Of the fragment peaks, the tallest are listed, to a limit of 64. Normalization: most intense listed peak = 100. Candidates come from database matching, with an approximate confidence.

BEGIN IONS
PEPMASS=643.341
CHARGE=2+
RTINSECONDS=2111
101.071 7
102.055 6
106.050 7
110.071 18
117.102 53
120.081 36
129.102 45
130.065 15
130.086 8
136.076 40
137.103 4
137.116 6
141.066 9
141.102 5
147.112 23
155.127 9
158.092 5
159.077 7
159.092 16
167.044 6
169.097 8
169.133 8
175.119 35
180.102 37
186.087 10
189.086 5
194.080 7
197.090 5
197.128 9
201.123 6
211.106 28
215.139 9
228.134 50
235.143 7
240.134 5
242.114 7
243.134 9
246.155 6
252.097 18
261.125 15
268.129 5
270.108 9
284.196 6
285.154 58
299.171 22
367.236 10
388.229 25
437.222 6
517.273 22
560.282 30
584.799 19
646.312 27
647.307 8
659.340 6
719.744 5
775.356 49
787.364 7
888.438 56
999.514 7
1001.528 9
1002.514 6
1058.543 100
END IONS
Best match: VQGLLEEEAAAR
Match confidence: 99%
Mods: none
Formula: C54H92N16O20
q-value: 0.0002
Protein match: Sterile alpha motif domain-containing protein 1 (SAMD1, Q6SPF0)
Precursor neutral mass: 1284.667 Da
Order taken from the database: V1-Q2
Marked peaks:
1058.543: y10
285.154: b3
888.438: y8
228.134: b2
775.356: y7
175.119: y1
211.106: b2-NH3
646.312: y6
388.229: y4
299.171: int. QGL
517.273: y5
584.799: y11-H2O++
186.087: int. QG
1001.528: y9
243.134: int. LE
215.139: int. LE-CO
101.071: immonium Q
284.196: int. GLL
246.155: y2
102.055: immonium E
268.129: b3-NH3
158.092: y1-NH3

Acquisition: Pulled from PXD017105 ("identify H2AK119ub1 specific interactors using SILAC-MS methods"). In terms of species, the sample is from Homo sapiens. Experimental condition: strain: HEK293T; material: nuclear extract pull-down; extract: mononucleosome pull-down, in-gel digest; bait: H2AK119ub1 mononucleosome and unmodified H2A mononucleosome mixed. The digest was prepared with trypsin. Spectra were acquired by HCD fragmentation; the instrument was Q Exactive.